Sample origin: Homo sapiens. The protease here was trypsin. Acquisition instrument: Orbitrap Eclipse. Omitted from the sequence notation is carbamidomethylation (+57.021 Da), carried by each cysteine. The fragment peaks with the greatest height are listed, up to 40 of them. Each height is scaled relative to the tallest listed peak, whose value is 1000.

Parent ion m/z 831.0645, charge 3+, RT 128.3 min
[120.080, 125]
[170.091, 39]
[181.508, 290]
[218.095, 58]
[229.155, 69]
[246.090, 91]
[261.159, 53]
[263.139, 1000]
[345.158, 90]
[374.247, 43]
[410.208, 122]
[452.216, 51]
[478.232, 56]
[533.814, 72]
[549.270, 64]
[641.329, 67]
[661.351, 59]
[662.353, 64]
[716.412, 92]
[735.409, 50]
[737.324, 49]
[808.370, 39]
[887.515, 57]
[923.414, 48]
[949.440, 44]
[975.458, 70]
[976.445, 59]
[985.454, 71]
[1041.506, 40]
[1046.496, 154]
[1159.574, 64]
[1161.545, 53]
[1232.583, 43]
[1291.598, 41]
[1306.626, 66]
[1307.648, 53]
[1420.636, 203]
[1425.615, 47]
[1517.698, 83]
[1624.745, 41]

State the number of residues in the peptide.
21 residues in total.

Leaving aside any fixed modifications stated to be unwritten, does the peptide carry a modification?
No modifications to list.

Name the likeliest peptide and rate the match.
1. NMVTQYWPDREPPPGEAIFPF	firm

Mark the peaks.
263.139 y2 +PF, 410.208 y3 +F, 246.090 b2 +NM, 345.158 b3 +V, 737.324 b6 +TQY, 923.414 b7 +W, 1291.598 b10 +PDR, 1420.636 b11 +E, 1517.698 b12 +P, 949.440 b16++, 1041.506 b18++ +AI, 976.445 b17-NH3++, 218.095 a2, 261.159 internal IF, 452.216 internal PPGEA, 478.232 internal PPPGE, 549.270 internal PPPGEA, 120.080 imm(F)

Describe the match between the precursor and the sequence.
The expected m/z is 831.0632, making the error +1.5 ppm.

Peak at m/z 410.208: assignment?
Identity of m/z 410.208: y3 - the last 3 residues (FPF), charge 1+.